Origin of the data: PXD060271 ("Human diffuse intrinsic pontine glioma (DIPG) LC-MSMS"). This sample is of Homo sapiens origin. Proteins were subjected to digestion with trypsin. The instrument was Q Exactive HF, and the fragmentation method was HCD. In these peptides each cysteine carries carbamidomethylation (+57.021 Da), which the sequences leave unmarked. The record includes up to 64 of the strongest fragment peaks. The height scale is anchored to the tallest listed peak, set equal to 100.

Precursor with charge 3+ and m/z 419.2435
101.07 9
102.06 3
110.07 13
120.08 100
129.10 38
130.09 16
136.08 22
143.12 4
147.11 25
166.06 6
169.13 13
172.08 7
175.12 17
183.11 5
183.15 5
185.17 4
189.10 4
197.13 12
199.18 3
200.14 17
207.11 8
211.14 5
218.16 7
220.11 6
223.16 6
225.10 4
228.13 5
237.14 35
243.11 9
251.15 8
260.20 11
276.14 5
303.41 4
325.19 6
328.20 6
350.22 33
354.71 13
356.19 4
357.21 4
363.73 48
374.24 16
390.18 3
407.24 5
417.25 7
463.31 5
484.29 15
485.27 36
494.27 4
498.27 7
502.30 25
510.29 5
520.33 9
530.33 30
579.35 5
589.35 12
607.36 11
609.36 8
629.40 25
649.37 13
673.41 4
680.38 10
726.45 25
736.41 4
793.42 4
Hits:
* VHILGSFQNIK, probability 0.99
PTMs: none
Monoisotopic mass: 1254.7085 Da
Precursor mass error: +0.2 ppm
Intensity explained: 60%
Bond coverage: 9 of 10
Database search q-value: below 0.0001
From protein: RNA-binding protein PNO1 (PNO1, Q9NRX1)
Position in protein: 209-219
Organism: Homo sapiens
Observed mass: 1254.709 Da
Stretches of unproven order: V1-H2
Marked peaks:
y1	147.11
y2	260.20
y3	374.24
y4	502.30
y5	649.37
y5(2+)	325.19
y6	736.41
y7	793.42
y9(2+)	510.29
b2	237.14
b3	350.22
b4	463.31
b5	520.33
b6	607.36
y1-H2O	129.10
y1-NH3	130.09
y3-NH3	357.21
y4-H2O	484.29
y4-NH3	485.27
b6-H2O	589.35
int. NI-CO	200.14
int. HI-CO	223.16
int. NI	228.13
int. QN	243.11
int. HI	251.15
int. FQ	276.14
int. QNI	356.19
int. FQN	390.18
imm. Q	101.07
imm. H	110.07
imm. F	120.08